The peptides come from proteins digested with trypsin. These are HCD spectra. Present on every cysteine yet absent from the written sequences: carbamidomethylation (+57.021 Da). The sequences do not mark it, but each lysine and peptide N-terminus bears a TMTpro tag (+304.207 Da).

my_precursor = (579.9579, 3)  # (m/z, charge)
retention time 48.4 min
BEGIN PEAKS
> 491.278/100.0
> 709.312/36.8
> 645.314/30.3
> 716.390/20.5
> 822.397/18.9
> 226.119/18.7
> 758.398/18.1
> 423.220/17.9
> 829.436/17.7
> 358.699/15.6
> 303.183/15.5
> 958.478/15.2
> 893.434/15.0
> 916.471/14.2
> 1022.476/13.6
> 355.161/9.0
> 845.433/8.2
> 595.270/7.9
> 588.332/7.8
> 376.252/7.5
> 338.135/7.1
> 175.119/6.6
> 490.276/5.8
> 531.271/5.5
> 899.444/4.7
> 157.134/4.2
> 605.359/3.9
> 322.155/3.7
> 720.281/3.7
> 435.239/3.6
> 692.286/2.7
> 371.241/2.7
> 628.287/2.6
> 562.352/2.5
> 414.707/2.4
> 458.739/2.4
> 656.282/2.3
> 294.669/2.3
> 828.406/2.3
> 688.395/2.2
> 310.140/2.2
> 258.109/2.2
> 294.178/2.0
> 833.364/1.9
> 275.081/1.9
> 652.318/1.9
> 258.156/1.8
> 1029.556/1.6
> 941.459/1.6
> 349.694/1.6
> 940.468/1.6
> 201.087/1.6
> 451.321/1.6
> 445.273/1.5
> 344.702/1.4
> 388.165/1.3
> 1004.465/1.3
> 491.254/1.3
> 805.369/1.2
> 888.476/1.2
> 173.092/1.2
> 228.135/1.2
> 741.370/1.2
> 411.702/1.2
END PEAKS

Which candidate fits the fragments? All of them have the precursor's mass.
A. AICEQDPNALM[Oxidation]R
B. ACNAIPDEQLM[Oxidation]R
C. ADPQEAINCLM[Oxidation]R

ADPQEAINCLM[Oxidation]R, option C. b and y ions with a match: 4 for A, 4 for B and 17 for C.

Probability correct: 99%
Fragment annotation:
175.119	y1
322.155	y2
435.239	y3
595.270	y4
709.312	y5
355.161	y5^2+
822.397	y6
411.702	y6^2+
893.434	y7
1022.476	y8
376.252	b1
491.278	b2
588.332	b3
716.390	b4
845.433	b5
916.471	b6
1029.556	b7
258.156	y2-64
371.241	y3-64
531.271	y4-64
645.314	y5-64
692.286	y5-17
758.398	y6-64
805.369	y6-17
829.436	y7-64
958.478	y8-64
1004.465	y8-18
828.406	b5-17
899.444	b6-17
688.395	a4
888.476	a6
173.092	int(EA-28)
201.087	int(EA)
226.119	int(PQ)
228.135	int(IN)
258.109	int(QE)
275.081	int(NC)
388.165	int(INC)